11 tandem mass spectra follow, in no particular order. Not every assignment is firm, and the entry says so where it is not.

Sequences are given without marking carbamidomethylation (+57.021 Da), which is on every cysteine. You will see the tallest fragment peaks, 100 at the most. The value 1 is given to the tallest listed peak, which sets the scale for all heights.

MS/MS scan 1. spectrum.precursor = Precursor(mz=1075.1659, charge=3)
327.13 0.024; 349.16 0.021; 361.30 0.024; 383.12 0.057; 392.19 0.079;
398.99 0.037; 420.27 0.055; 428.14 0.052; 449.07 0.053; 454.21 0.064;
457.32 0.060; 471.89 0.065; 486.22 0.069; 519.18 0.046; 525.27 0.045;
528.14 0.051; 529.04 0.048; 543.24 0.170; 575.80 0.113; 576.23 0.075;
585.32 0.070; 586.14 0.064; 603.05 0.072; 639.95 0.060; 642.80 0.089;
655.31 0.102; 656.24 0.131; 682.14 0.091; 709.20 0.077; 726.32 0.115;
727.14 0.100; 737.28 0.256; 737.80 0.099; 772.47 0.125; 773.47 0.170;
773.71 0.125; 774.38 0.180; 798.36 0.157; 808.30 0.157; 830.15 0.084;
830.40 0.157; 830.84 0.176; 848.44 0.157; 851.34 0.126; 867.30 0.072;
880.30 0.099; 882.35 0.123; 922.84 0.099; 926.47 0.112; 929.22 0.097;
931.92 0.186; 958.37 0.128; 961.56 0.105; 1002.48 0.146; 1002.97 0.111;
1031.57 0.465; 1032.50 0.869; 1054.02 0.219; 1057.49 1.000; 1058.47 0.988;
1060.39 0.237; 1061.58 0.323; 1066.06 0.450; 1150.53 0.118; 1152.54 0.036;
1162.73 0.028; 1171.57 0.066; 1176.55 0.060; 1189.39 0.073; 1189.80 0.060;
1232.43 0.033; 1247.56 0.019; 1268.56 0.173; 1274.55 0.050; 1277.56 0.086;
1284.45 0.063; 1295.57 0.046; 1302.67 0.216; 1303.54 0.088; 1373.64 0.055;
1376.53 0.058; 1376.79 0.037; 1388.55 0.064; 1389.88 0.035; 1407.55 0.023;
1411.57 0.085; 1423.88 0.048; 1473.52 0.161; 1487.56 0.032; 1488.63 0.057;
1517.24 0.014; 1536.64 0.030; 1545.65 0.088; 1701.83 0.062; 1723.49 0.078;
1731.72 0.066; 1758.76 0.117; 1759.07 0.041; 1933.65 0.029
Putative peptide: not identified

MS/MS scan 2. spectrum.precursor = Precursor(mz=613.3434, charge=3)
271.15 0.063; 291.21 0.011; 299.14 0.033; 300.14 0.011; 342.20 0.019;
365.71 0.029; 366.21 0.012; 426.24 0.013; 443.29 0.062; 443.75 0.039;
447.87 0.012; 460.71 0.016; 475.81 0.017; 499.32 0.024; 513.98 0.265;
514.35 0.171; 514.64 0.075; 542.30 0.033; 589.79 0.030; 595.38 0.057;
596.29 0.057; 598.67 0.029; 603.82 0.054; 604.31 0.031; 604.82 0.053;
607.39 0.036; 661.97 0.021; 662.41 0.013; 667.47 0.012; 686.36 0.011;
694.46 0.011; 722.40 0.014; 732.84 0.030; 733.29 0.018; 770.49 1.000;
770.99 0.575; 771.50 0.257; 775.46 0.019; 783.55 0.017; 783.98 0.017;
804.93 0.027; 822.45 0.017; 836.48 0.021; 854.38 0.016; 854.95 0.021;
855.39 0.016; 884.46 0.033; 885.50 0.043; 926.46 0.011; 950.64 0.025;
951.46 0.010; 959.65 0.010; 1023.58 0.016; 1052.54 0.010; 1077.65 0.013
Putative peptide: AGGIPAILHEVHTRNPR, 0.85
Ions assigned: [(299.14, "b4"), (513.98, "y13+++"), (542.30, "y4"), (598.67, "b12++"), (770.49, "y13++")]

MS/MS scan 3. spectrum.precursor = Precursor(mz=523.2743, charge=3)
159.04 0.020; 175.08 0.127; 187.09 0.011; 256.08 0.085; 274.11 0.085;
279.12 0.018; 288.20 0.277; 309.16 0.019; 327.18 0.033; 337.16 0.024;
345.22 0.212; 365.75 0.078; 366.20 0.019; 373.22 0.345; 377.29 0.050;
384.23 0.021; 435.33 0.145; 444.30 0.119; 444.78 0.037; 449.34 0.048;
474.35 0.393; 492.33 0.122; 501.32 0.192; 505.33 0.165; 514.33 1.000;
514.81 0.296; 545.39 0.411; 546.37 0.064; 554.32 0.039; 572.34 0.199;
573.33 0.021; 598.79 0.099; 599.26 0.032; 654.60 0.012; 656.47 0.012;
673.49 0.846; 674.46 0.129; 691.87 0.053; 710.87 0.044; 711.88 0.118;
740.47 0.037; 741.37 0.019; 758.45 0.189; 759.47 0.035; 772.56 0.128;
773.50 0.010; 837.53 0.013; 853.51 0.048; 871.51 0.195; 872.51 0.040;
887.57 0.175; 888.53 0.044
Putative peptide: unidentified

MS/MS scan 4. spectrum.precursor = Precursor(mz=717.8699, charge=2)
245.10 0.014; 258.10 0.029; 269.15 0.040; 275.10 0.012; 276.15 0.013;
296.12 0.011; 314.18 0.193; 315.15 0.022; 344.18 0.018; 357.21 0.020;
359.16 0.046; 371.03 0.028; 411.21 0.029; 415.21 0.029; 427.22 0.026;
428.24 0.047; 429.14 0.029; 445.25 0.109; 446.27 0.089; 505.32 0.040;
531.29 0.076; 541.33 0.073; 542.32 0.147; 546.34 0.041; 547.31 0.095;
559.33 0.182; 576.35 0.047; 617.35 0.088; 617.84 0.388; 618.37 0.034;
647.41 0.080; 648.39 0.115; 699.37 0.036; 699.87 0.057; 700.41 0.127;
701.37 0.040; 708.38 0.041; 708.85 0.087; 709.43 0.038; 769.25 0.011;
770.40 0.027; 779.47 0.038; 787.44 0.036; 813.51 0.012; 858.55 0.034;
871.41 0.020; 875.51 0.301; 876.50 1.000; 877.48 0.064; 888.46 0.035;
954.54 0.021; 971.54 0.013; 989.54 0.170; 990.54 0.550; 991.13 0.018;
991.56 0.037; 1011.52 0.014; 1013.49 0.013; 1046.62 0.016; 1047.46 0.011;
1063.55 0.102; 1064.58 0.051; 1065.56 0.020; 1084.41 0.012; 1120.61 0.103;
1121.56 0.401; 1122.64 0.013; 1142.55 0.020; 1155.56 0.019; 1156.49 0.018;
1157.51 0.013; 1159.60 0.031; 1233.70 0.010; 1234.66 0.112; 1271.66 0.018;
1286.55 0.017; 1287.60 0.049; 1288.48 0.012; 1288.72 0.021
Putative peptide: unknown

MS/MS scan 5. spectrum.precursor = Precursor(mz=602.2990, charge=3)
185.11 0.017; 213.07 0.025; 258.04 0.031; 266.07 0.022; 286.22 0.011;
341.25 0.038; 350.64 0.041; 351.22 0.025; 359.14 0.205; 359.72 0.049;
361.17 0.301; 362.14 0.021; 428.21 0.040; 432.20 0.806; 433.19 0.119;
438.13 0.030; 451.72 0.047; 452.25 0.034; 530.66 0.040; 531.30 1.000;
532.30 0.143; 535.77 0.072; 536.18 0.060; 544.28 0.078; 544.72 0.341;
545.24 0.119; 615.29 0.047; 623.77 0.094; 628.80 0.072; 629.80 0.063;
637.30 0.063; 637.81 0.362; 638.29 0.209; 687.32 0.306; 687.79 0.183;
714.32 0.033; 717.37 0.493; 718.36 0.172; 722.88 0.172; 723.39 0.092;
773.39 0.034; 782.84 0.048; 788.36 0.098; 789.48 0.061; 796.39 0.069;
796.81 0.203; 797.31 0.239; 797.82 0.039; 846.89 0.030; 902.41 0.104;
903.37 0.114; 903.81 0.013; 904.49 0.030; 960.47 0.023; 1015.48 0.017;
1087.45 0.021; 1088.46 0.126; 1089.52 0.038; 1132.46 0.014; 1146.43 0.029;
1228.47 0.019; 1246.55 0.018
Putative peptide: unassigned

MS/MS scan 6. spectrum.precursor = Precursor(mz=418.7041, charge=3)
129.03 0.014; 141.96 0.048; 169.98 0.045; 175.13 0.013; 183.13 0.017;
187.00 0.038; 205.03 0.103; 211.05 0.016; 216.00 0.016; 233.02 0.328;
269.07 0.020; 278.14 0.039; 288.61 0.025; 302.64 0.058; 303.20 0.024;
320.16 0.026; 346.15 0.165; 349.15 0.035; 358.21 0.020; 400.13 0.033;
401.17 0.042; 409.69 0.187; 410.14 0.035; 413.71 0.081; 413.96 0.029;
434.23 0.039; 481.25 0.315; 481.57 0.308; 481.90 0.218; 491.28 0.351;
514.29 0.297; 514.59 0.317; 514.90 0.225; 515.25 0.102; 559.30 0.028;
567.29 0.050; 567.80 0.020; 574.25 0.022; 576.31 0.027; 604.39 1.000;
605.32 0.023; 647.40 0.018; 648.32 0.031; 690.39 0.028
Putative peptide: no confident match

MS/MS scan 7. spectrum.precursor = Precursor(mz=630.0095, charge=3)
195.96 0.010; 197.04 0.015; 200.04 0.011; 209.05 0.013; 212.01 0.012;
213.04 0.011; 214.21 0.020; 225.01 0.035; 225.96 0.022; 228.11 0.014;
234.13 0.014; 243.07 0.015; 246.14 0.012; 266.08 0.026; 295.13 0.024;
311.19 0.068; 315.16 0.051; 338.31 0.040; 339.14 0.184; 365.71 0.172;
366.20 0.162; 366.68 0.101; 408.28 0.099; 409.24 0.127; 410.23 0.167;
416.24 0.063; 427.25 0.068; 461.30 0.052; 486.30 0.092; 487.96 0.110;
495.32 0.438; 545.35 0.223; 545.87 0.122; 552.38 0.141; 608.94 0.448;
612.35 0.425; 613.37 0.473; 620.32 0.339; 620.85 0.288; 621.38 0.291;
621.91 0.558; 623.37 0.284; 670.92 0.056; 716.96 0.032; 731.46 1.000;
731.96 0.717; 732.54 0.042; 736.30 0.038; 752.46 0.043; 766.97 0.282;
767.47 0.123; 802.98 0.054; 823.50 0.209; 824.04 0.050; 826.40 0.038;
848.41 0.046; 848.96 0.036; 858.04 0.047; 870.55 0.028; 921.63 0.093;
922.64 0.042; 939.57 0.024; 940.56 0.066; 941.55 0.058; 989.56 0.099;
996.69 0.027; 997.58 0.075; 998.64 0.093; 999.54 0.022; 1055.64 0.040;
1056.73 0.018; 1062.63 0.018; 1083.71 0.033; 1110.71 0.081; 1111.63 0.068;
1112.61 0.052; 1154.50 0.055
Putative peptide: QNLAPLPHSDATIAGARR, 0.90
Ions assigned: [(225.01, "b2-H2O"), (243.07, "b2"), (339.14, "b3-NH3"), (408.28, "y8++"), (409.24, "b4-H2O"), (410.23, "b4-NH3"), (427.25, "b4"), (487.96, "y14+++"), (620.32, "b6-NH3"), (623.37, "b12++"), (731.46, "y14++"), (766.97, "y15++"), (823.50, "y16++"), (940.56, "b9-H2O"), (1154.50, "y11")]

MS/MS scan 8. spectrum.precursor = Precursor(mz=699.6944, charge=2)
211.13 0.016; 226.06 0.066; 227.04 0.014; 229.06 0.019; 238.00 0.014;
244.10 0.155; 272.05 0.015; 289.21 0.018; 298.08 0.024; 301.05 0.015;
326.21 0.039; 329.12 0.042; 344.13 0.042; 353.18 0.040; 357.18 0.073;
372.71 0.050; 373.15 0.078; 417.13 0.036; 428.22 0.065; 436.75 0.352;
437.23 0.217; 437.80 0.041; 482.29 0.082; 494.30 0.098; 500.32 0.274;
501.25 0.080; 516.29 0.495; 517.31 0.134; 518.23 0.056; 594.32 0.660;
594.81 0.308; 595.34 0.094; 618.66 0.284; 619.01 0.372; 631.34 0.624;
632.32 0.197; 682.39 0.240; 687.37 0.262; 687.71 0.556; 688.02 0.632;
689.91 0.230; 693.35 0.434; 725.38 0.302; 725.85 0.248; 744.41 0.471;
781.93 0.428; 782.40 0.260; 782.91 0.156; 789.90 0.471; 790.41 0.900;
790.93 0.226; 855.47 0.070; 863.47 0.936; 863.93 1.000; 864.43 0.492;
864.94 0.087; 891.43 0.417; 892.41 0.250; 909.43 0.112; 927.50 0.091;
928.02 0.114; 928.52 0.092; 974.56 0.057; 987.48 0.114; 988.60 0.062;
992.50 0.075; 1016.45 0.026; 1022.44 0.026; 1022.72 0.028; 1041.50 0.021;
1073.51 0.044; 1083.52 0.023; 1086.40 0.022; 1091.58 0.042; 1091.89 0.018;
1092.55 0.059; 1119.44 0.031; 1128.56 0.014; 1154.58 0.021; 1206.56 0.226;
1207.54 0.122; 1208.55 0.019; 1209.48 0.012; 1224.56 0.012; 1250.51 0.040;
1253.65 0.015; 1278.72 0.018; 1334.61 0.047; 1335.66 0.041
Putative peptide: unknown

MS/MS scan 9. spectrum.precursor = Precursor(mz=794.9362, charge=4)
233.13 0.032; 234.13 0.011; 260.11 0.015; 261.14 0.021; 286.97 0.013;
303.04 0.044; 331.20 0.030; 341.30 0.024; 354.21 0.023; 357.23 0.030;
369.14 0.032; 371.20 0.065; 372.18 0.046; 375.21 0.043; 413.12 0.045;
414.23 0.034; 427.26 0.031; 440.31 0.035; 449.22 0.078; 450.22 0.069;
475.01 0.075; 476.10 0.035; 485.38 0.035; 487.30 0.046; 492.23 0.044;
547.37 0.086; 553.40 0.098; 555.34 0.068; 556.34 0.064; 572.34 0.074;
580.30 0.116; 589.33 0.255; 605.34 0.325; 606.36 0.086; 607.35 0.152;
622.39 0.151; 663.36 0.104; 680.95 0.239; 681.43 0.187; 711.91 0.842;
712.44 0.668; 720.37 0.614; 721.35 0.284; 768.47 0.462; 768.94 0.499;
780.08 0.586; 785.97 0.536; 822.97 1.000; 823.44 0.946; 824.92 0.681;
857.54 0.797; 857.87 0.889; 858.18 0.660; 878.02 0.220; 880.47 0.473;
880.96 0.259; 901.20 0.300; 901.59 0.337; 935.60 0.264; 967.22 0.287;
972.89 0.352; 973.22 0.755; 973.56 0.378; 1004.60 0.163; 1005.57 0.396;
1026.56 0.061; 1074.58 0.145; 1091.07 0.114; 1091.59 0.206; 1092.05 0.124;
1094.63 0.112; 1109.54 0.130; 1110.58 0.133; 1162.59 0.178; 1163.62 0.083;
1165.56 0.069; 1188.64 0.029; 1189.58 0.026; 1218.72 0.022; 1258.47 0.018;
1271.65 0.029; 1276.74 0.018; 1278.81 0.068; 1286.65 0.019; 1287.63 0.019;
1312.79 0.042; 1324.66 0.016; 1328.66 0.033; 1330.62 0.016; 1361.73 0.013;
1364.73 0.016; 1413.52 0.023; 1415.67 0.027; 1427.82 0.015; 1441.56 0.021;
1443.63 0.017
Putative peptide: FINTMVQRPALEQLLPAARPEPTEAQKK, 0.90
Ions assigned: [(233.13, "a2"), (261.14, "b2"), (357.23, "b3-H2O"), (375.21, "b3"), (580.30, "b10++"), (589.33, "b5-H2O"), (607.35, "b5"), (663.36, "y12++"), (711.91, "y13++"), (768.47, "y14++"), (824.92, "y15++"), (857.87, "y23+++"), (878.02, "b15++"), (901.59, "y24+++"), (973.22, "y26+++"), (1165.56, "y10-H2O"), (1188.64, "b21++"), (1271.65, "b11"), (1278.81, "b23-H2O++")]

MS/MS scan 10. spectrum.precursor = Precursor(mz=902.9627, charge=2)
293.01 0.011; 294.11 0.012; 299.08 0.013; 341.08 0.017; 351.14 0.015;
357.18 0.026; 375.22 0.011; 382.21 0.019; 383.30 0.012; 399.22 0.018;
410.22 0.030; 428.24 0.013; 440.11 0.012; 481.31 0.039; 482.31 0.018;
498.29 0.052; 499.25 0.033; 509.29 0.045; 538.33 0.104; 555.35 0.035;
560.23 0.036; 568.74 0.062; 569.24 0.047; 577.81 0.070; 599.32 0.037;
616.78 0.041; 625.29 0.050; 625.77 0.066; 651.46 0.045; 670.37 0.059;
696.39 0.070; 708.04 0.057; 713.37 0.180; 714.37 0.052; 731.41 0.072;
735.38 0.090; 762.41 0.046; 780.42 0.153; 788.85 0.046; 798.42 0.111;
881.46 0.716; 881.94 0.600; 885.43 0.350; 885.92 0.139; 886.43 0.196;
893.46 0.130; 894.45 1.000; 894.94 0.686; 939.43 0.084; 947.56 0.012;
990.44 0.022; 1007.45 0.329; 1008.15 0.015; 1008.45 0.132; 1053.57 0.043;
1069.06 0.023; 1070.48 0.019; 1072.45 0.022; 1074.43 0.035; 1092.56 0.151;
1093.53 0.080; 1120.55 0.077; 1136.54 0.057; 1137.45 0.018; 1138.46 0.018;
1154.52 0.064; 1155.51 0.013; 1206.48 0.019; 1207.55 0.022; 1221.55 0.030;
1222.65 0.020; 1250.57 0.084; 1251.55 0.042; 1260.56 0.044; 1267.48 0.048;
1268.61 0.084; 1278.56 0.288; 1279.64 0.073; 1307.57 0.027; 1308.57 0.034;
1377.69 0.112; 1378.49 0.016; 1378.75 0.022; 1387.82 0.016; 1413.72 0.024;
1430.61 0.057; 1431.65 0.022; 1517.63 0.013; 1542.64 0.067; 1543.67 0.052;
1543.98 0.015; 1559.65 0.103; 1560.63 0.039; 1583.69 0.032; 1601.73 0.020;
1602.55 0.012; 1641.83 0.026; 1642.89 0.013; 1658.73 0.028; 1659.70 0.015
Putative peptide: unassigned

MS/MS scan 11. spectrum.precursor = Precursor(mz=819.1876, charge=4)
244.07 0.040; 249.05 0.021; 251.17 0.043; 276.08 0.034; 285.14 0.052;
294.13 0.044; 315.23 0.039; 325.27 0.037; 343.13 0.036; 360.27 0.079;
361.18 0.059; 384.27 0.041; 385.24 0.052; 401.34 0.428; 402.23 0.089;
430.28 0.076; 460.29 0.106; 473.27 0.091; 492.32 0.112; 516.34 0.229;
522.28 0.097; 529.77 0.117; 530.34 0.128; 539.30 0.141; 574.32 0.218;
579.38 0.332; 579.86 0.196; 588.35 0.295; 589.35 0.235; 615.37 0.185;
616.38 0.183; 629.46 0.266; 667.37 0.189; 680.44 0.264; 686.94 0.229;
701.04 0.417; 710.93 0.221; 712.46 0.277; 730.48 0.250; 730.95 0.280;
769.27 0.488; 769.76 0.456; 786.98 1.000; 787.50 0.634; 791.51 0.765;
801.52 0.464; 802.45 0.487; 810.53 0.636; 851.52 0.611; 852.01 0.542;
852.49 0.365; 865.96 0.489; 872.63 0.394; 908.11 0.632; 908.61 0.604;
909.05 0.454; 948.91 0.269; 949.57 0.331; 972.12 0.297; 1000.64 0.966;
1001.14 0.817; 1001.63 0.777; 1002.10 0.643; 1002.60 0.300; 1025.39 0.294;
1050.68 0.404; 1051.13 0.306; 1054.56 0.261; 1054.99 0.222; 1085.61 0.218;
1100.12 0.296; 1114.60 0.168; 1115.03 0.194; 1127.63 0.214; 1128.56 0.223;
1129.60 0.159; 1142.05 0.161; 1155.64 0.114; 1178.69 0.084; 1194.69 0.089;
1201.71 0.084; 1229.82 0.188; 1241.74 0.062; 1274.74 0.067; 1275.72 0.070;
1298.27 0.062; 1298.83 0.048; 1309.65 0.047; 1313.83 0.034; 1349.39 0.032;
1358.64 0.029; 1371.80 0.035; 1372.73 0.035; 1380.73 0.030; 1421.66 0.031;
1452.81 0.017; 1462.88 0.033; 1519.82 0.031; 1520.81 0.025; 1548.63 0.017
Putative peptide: LSGGDHLHTGTVVGKLEGDRASTLGWIDLLR, 0.99
Ions assigned: [(384.27, "y3-NH3"), (401.34, "y3"), (402.23, "y3 isotope"), (430.28, "b5"), (516.34, "y4"), (588.35, "b12++"), (629.46, "y5"), (667.37, "y18+++"), (680.44, "b7"), (701.04, "y12++ or b21+++"), (730.48, "b15++"), (786.98, "b16++"), (801.52, "b24+++"), (851.52, "y15++ or b17++"), (872.63, "y7"), (908.11, "y16++"), (948.91, "y26+++"), (972.12, "y17++"), (1000.64, "y18++"), (1025.39, "y29+++"), (1051.13, "b21++"), (1054.56, "y30+++"), (1085.61, "b22-H2O++"), (1155.64, "y10-H2O"), (1178.69, "y22++"), (1201.71, "b24++"), (1274.74, "b13")]

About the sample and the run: Material from Acidithiobacillus caldus was analysed. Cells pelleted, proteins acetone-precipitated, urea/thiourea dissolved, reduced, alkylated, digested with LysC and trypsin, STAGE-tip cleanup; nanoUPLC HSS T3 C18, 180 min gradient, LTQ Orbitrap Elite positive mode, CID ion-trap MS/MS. The protein sample was treated with trypsin for digestion. The measurements were made on LTQ Orbitrap Elite. Fragments were measured at unit resolution, so match them within 0.5 m/z.